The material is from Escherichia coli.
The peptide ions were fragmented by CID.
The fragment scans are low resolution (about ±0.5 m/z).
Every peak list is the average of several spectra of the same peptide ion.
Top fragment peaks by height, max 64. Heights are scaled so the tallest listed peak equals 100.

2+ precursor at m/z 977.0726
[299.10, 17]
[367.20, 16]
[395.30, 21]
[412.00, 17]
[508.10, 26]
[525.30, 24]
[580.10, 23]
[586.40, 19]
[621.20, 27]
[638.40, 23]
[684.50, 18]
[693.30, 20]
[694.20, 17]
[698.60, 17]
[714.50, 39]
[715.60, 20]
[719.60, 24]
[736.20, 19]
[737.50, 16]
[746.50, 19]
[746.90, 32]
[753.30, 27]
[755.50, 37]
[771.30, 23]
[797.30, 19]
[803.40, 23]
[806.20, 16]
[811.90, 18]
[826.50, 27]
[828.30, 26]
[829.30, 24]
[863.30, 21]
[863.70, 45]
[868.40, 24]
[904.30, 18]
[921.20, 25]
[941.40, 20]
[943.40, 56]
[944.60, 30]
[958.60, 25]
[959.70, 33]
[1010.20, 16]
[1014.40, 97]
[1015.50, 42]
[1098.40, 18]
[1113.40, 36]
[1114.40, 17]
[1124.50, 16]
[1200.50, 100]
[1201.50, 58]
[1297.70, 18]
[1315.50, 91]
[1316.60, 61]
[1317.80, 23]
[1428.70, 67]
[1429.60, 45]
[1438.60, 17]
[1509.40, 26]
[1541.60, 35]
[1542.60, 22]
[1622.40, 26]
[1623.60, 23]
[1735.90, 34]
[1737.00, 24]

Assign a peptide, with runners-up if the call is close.
NLALLLDSVANDKAALIAK (very high)

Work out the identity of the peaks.
299.10 (b3) | 412.00 (b4) | 508.10 (b5-NH3) | 525.30 (b5) | 586.40 (y6) | 621.20 (b6-NH3) | 638.40 (b6) | 684.50 (b13++) | 714.50 (y7) | 715.60 (y7 isotope) | 736.20 (b7-NH3) | 753.30 (b7) | 755.50 (b15++) | 771.30 (y15++) | 811.90 (b16++) | 863.70 (y17++) | 868.40 (b17++) | 943.40 (y9) | 944.60 (y9 isotope) | 1010.20 (b10) | 1014.40 (y10) | 1015.50 (y10 isotope) | 1113.40 (y11) | 1114.40 (y11 isotope) | 1124.50 (b11) | 1200.50 (y12) | 1201.50 (y12 isotope) | 1315.50 (y13) | 1316.60 (y13 isotope) | 1428.70 (y14) | 1429.60 (y14 isotope) | 1438.60 (b14) | 1509.40 (b15) | 1541.60 (y15) | 1542.60 (y15 isotope) | 1735.90 (b17) | 1737.00 (b17 isotope)

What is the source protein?
Cytosol non-specific dipeptidase (pepD, P15288), residues 297 to 315.